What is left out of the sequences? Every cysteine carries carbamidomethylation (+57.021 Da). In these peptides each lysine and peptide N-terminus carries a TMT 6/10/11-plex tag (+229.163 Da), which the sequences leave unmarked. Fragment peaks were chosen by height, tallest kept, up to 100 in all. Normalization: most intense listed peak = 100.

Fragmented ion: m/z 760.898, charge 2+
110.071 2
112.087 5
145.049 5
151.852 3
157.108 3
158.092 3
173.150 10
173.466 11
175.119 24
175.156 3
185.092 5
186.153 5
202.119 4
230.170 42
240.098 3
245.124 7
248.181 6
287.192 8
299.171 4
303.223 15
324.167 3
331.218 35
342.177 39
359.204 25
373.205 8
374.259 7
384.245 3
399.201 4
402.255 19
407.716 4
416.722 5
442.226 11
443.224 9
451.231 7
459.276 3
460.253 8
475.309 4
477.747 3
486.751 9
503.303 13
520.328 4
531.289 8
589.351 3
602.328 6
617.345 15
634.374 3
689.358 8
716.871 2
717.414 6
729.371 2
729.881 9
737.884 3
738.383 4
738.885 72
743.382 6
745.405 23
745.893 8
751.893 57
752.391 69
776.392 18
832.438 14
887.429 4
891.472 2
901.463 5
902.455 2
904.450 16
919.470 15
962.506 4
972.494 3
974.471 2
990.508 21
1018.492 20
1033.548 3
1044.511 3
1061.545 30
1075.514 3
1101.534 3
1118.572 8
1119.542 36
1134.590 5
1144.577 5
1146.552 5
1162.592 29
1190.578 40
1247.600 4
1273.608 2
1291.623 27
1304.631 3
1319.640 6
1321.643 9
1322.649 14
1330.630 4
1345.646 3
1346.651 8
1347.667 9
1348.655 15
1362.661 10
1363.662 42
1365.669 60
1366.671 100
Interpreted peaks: 175.119 y1 | 359.204 y3 | 460.253 y4 | 531.289 y5 | 602.328 y6 | 689.358 y7 | 776.392 y8 | 904.450 y9 | 1018.492 y10 | 1119.542 y11 | 1190.578 y12 | 331.218 b1 | 402.255 b2 | 503.303 b3 | 617.345 b4 | 745.405 b5 | 832.438 b6 | 919.470 b7 | 990.508 b8 | 1061.545 b9 | 1162.592 b10 | 157.108 y1-H2O | 158.092 y1-NH3 | 245.124 y2-NH3 | 342.177 y3-NH3 | 443.224 y4-NH3 | 887.429 y9-NH3 | 1101.534 y11-H2O | 384.245 b2-H2O | 901.463 b7-H2O | 972.494 b8-H2O | 1044.511 b9-NH3 | 1144.577 b10-H2O | 303.223 a1 | 374.259 a2 | 475.309 a3 | 589.351 a4 | 717.414 a5 | 891.472 a7 | 962.506 a8 | 1033.548 a9 | 1134.590 a10 | 751.893 parent-H2O++ | 752.391 parent-NH3++ | 185.092 internal PS | 112.087 imm R-NH3 | 230.170 intact tag
Possible identities:
  TATNQSSAATPSR [confident]
Modifications: only the fixed ones
Formula: C58[13C]4H106N19[15N]O24
Monoisotopic mass: 1519.7793 Da
Matched intensity: 56%
Bonds covered: 11 of 12
Species: Chaetomium thermophilum

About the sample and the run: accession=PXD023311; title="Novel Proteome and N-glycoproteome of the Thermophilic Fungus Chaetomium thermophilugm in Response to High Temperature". In terms of species, the sample is from Thermochaetoides thermophila. The sample: strain: CGMCC 3.17990; material: mycelium; medium: CCM medium; time: 3 days growth; temperature: 30, 50 and 55 °C mixed in one TMT set; fraction: 3. Protein digestion was performed with trypsin. Recorded with HCD fragmentation (instrument: Q Exactive Plus).